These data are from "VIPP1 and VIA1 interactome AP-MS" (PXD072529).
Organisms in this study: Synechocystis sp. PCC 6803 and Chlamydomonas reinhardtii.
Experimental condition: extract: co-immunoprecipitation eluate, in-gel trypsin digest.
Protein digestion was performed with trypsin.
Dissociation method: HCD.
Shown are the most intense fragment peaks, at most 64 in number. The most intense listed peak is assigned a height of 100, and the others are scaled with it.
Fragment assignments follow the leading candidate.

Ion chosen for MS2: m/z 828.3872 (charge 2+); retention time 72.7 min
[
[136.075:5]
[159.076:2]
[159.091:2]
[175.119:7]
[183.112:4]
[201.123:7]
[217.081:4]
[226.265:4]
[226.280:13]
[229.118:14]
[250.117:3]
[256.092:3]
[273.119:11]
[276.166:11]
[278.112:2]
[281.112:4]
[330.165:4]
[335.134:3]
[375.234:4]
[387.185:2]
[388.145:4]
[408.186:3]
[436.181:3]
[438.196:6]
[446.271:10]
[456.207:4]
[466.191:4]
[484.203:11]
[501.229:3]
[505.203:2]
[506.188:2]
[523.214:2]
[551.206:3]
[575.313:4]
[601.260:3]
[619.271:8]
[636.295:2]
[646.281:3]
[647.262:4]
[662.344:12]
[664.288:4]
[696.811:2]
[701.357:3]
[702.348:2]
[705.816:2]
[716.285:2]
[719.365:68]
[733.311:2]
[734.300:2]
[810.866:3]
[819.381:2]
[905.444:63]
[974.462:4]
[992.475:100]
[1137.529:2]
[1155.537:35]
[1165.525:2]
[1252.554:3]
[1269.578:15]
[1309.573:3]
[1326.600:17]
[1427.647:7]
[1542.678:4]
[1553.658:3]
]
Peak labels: y9 = 992.475 | y7 = 719.365 | y8 = 905.444 | y10 = 1155.537 | y12 = 1326.600 | y11 = 1269.578 | b2 = 229.118 | y6 = 662.344 | y2 = 276.166 | b5-NH3 = 484.203 | internal TGN = 273.119 | y4 = 446.271 | y13 = 1427.647 | a2 = 201.123 | y1 = 175.119 | Imm-Y = 136.075 | b6 = 664.288 | y9-H2O = 974.462 | internal DT = 217.081 | y3 = 375.234 | y5 = 575.313 | b6-NH3 = 647.262 | y14 = 1542.678 | internal DTGN = 388.145 | b3 = 330.165 | b5 = 501.229 | internal TGNY = 436.181 | y12-NH3 = 1309.573 | internal NY-CO = 250.117 | b6-H2O = 646.281 | y11-NH3 = 1252.554 | y7-H2O = 701.357 | internal GNY = 335.134 | a6 = 636.295 | b7-H2O = 733.311 | internal NY = 278.112 | Imm-W = 159.091 | y10-H2O = 1137.529 | y7-NH3 = 702.348 | b4 = 387.185 | b7-NH3 = 734.300 | y13-NH3(2+) = 705.816 | precursor-H2O(2+) = 819.381 | internal TG = 159.076
Top candidate: LDTGNYSWGSEAVTR
Certainty: firm
Modified residues: none; Molecular formula: C71H106N20O26; Calculated monoisotopic mass: 1654.7587 Da; Intensity explained: 86%; Cleavages seen: 14 of 14; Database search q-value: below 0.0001; Measured neutral mass: 1654.760 Da